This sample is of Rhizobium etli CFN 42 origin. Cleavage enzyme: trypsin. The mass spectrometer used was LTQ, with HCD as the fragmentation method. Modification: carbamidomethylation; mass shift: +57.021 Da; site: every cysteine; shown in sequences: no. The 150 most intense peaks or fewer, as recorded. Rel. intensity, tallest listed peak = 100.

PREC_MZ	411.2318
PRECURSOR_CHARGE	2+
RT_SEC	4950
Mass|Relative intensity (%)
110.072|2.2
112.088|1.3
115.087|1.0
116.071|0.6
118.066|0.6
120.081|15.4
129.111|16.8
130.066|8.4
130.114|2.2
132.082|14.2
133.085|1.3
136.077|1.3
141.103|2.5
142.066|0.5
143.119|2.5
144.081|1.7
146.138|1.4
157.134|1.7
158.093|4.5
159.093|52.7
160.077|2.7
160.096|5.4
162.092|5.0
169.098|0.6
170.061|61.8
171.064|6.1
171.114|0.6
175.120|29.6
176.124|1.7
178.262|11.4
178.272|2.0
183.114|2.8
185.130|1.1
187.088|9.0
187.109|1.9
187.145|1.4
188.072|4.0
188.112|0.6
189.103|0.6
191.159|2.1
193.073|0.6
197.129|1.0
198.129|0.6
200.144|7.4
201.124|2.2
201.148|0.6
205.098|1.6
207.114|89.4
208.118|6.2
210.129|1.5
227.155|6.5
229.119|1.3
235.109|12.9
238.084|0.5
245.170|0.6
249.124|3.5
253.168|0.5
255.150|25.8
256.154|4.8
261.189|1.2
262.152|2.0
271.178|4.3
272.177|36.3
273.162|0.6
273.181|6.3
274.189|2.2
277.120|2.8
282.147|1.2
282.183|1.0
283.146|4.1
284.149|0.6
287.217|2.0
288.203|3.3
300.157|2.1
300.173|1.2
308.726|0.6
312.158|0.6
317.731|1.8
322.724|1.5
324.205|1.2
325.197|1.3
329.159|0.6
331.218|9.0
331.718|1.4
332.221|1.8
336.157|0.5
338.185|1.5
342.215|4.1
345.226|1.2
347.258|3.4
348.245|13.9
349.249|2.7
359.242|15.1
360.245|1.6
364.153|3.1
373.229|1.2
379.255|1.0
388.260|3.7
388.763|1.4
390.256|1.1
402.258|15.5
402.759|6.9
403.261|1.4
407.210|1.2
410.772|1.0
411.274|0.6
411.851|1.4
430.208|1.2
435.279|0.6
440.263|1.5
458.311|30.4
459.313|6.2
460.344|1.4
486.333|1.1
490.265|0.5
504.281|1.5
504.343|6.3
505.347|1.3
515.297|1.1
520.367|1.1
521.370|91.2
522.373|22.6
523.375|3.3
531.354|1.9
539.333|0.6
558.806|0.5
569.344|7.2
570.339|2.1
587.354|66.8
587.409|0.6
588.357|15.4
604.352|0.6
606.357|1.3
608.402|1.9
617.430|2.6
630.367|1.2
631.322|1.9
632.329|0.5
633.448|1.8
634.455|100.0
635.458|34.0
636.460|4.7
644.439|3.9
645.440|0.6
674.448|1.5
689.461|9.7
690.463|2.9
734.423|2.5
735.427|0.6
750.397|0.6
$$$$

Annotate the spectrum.
* 207.114 = a2
* 587.354 = y5
* 458.311 = y4
* 175.120 = y1
* 588.357 = y5 M+1
* 120.081 = immonium F
* 359.242 = y3
* 235.109 = b2
* 569.344 = y5-H2O
* 208.118 = a2 M+1
* 459.313 = y4 M+1
* 158.093 = y1-NH3
* 271.178 = y2-NH3
* 342.215 = y3-NH3
* 288.203 = y2
* 364.153 = b3
* 734.423 = y6
* 300.157 = int EVA
* 176.124 = y1 M+1
* 360.245 = y3 M+1
* 112.088 = immonium R-NH3
* 282.147 = int EVA-H2O
* 735.427 = y6 M+1
* 336.157 = a3

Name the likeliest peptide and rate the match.
SFEVALR
Conf.: 99%

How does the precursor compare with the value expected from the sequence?
Calculated m/z 411.2294 implies an error of +5.8 ppm.

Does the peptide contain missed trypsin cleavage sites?
No missed cleavages.

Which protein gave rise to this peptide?
Transcriptional repressor NrdR (nrdR, Q2KA24), residues 69 to 75.

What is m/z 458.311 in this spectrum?
The peak at m/z 458.311 belongs to y4, i.e. the last 4 residues (VALR), charge 1+.